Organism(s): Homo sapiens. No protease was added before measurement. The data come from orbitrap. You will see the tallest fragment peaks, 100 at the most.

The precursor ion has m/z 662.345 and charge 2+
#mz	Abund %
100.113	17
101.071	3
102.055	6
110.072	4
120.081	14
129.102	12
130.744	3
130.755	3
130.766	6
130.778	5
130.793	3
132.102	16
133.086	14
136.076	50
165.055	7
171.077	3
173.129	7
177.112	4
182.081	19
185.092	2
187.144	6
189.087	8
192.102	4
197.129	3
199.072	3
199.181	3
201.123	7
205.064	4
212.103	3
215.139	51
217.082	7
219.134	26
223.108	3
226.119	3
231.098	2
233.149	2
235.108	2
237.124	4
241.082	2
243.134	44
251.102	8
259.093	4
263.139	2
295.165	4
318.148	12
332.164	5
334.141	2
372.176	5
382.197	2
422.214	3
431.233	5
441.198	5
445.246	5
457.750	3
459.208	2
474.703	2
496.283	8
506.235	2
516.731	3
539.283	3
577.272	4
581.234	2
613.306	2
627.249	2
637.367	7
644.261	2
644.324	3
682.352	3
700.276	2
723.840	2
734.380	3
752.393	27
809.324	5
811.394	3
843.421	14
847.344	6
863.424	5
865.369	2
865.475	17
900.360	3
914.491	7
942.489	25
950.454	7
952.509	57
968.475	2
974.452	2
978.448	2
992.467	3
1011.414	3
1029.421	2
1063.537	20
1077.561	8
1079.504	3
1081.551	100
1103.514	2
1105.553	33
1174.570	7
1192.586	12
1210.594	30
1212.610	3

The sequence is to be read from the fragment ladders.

For the precursor at m/z 662.345 in charge state 2+, the neutral mass is 1322.675 Da.

y ions in order from the C-terminus, measured from water plus a proton (19.018):
y1 132.102: +113.084 = L/I
y2 219.134: +87.032 = S
y3 382.197: +163.063 = Y
y5 637.367: +255.170 = a gap that fits R + V (order open)
y6 752.393: +115.026 = D
y7 865.475: +113.082 = L/I
y8 952.509: +87.034 = S
y9 1081.551: +129.042 = E
y10 1210.594: +129.043 = E
What remains between the final y ion and the whole peptide (MH+)? 113.09 = L/I

b ions, from the N-terminus, starting at a proton (1.007):
b2 243.134: +242.127 = a gap that fits E + L/I, or K + N (order open)
b3 372.176: +129.042 = E
b4 459.208: +87.032 = S
b ion 843.421: +384.213 = a gap of unknown composition
b ion 942.489: +99.068 = V
b ion 1105.553: +163.064 = Y
b ion 1192.586: +87.033 = S
(MH+ - H2O) less the final b ion: 113.09 = L/I

Across the two ladders, b 843.421 to the complement of y 637.367: 156.10 = R

Spectrum assigned to IEESIDRVYSL (calc. 1322.672 Da). The ladders do not distinguish L from I.

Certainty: 99%
Interpreted peaks: {"132.102": "y1", "219.134": "y2", "382.197": "y3", "637.367": "y5", "752.393": "y6", "865.475": "y7", "952.509": "y8", "1081.551": "y9", "1210.594": "y10", "243.134": "b2", "372.176": "b3", "459.208": "b4", "843.421": "b7", "422.214": "b7(2+)", "942.489": "b8", "1105.553": "b9", "1192.586": "b10", "201.123": "y2-H2O", "734.380": "y6-H2O", "1063.537": "y9-H2O", "441.198": "b4-H2O", "1174.570": "b10-H2O", "215.139": "a2", "914.491": "a8", "1077.561": "a9", "189.087": "int(ES-CO)", "199.072": "int(ES-H2O)", "217.082": "int(ES)", "223.108": "int(YS-CO)", "231.098": "int(EE-CO)", "241.082": "int(EE-H2O)", "251.102": "int(YS)", "259.093": "int(EE)", "263.139": "int(VY)", "102.055": "Imm-E", "136.076": "Imm-Y"}